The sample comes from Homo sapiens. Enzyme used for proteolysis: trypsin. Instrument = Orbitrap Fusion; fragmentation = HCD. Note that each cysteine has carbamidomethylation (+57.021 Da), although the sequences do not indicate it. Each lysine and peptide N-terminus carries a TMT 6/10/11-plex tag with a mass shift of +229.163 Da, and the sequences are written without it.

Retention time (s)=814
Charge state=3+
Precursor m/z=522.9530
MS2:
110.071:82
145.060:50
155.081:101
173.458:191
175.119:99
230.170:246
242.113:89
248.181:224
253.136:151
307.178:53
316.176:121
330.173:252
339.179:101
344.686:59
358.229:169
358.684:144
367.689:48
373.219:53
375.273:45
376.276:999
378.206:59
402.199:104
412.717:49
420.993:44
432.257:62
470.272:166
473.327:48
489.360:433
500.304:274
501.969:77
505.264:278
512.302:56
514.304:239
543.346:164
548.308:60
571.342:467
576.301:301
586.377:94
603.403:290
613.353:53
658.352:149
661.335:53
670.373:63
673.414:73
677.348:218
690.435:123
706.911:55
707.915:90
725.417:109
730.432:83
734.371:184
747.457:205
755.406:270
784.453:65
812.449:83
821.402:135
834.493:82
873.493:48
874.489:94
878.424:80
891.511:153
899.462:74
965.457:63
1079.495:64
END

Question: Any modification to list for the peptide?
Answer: No, none to report.

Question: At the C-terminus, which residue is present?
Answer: Arginine, i.e. R.

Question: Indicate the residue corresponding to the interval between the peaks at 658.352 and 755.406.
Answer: The match is proline (P): gap 97.054, residue mass 97.053.

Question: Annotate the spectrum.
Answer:
175.119: y1
230.170: intact tag
242.113: internal PGS
373.219: y3
378.206: y7(2+)
412.717: y8-18(2+)
470.272: y4
500.304: b4
543.346: a5
571.342: b5
658.352: y6
725.417: b7
755.406: y7
784.453: a8
812.449: b8
899.462: y9

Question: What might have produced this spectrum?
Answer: GGVGAPGSPSTPPTR
Chance of being right: 0.99
Could also be: none in contention

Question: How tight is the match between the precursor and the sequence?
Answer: Theory gives m/z 522.9528; the error is then +0.5 ppm.

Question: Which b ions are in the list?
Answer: b4, b5, b7 and b8.

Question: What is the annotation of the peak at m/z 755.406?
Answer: At m/z 755.406 the ion is y7, which denotes the last 7 residues (PSTPPTR), charge 1+.

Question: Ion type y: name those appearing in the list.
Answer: y1, y3, y4, y6, y7 and y9.